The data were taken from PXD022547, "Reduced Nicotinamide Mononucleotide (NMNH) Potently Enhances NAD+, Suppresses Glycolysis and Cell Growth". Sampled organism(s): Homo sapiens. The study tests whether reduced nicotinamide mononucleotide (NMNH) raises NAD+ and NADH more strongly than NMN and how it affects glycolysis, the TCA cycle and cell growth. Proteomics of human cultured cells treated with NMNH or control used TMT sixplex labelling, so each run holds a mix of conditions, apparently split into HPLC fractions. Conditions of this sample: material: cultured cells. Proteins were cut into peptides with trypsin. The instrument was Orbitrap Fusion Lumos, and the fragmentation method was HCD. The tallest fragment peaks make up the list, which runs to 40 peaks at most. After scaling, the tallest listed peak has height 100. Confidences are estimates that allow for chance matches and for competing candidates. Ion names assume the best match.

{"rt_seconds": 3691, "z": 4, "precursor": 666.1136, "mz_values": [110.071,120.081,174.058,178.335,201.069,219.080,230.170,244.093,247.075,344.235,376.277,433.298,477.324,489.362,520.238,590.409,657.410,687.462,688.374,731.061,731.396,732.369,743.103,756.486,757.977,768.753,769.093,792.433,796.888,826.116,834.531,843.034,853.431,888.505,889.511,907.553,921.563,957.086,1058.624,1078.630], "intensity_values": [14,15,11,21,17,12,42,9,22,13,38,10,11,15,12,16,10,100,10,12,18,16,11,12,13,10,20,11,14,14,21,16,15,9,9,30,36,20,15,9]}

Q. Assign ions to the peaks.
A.
376.28	y(1) +K(+229.16)
489.36	y(2) +L
590.41	y(3) +T
687.46	y(4) +P
344.24	y(4)^2+
834.53	y(5) +F
921.56	y(6) +S
1058.62	y(7) +H
757.98	y(9)^2+ +K(+229.16)V
843.03	y(11)^2+ +AV
907.55	y(12)^2+ +E
957.09	y(13)^2+ +V
1078.63	y(15)^2+ +NE
743.10	y(16)^3+ +A
247.08	b(2) +MD
219.08	a(2)
244.09	NE internal
657.41	EAVK(+229.16) internal
110.07	Imm-H
120.08	Imm-F
230.17	cleaved tag

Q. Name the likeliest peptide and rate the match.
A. {"MDSTANEVEAVK(+229.16)VHSFPTLK(+229.16)": "99%"}